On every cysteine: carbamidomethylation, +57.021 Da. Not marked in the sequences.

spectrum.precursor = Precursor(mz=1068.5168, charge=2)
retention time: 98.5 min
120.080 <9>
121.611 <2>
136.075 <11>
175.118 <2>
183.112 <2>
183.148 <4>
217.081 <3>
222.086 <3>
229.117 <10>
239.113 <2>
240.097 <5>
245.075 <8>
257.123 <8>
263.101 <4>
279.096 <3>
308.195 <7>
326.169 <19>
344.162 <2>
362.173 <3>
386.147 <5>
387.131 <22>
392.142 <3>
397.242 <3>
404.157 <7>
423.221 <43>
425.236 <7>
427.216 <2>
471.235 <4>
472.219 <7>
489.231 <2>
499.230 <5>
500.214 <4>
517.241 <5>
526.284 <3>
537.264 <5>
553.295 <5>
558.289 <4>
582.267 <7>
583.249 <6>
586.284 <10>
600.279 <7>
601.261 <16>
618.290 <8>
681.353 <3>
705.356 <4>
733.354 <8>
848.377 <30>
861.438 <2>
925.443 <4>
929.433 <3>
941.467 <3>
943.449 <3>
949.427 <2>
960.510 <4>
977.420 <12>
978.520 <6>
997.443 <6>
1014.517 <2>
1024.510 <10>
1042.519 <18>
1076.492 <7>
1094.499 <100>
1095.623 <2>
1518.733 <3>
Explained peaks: y8 = 997.44 | y9 +P = 1094.50 | y13 = 1518.73 | b2 +QQ = 257.12 | b3 +M[+15.9949] = 404.16 | b4 +I = 517.24 | b5 +T = 618.29 | b8 +PLD = 943.45 | b9 +V = 1042.52 | y2-18 = 229.12 | y9-18 = 1076.49 | b2-18 = 239.11 | b2-17 = 240.10 | b3-18 = 386.15 | b3-17 = 387.13 | b4-18 = 499.23 | b4-17 = 500.21 | b5-18 = 600.28 | b5-17 = 601.26 | b8-18 = 925.44 | b9-64 = 978.52 | b9-18 = 1024.51 | a9 = 1014.52 | DE-28 internal = 217.08 | DE internal = 245.08 | FD internal = 263.10 | DY internal = 279.10 | PPL internal = 308.20 | PLD internal = 326.17 | M[+15.9949]IT-18 internal = 344.16 | M[+15.9949]IT internal = 362.17 | FDE internal = 392.14 | PPLD internal = 423.22 | PLDV internal = 425.24 | TPLD internal = 427.22 | PLDY internal = 489.23 | PPLDY internal = 586.28 | PPLDYF internal = 733.35 | F immonium = 120.08 | Y immonium = 136.08
Peptide: QQM[+15.9949]ITPLDVPPLDYFDEV
Assignment confidence: probable, 90%
Lower-ranked matches: -
Modified residues: oxidation on M3; Formula: C97H146N20O32S; Monoisotopic mass: 2135.0133 Da; Intensity explained: 77%; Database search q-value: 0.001; From protein: Dolichyl-diphosphooligosaccharide--protein glycosyltransferase subunit STT3 (STT3, P39007); Protein positions: 652-669; Precursor neutral mass: 2135.019 Da

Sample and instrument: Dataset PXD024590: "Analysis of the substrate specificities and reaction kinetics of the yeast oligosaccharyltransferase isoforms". Organism of origin: Saccharomyces cerevisiae. Peptides were produced with trypsin as the protease. Tandem mass spectra were obtained on Q Exactive by means of HCD fragmentation.